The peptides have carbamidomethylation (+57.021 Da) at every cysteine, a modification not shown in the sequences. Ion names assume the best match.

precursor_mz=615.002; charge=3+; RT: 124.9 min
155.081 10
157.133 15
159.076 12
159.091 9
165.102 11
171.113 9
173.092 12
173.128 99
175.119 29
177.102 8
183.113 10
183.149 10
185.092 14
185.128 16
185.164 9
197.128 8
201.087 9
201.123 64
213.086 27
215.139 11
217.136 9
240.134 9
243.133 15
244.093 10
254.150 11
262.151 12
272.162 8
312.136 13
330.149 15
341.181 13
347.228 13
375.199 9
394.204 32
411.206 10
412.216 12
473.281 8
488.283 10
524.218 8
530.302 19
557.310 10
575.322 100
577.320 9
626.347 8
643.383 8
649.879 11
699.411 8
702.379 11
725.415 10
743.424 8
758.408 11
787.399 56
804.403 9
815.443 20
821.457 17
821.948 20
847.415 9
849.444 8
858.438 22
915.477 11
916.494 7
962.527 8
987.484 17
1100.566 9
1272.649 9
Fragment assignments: 347.23 = y3, 575.32 = y5, 787.40 = y7, 394.20 = y7++, 858.44 = y8, 987.48 = y9, 1100.57 = y10, 1272.65 = y12, 201.12 = b2, 743.42 = b8, 557.31 = y5-H2O, 183.11 = b2-H2O, 725.42 = b8-H2O, 173.13 = a2, 155.08 = int TA-H2O, 157.13 = int AL-CO, 159.08 = int SA, 171.11 = int AV, 173.09 = int TA, 185.09 = int PD-CO, 185.13 = int AL, 201.09 = int EA, 213.09 = int PD, 215.14 = int LE-CO, 243.13 = int LE, 254.15 = int LSA-H2O, 272.16 = int LSA, 312.14 = int PMT-H2O, 330.15 = int PMT
Plausible peptides:
* SLLSAVTALEAPDPMTVK (90%)
Mods: none
Elemental formula: C81H139N19O27S
Cleavages seen: 8 of 17
From protein: Oligopeptide/dipeptide ABC transporter, periplasmic substrate-binding protein (SPO1647, Q5LSW7)
Position in protein: 180-197
Taxon: Ruegeria pomeroyi
Measured neutral mass: 1841.984 Da

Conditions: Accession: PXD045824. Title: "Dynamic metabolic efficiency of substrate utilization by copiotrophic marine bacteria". Organisms in this study: Alteromonas macleodii and Ruegeria pomeroyi DSS-3. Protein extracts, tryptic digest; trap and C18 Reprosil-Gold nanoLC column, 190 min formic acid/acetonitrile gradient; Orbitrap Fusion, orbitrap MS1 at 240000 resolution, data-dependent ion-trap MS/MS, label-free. Sample conditions: strain: DSS-3; material: cells; medium: glucose + acetate. The protein sample was treated with trypsin for digestion. Analysis was carried out on Orbitrap Fusion.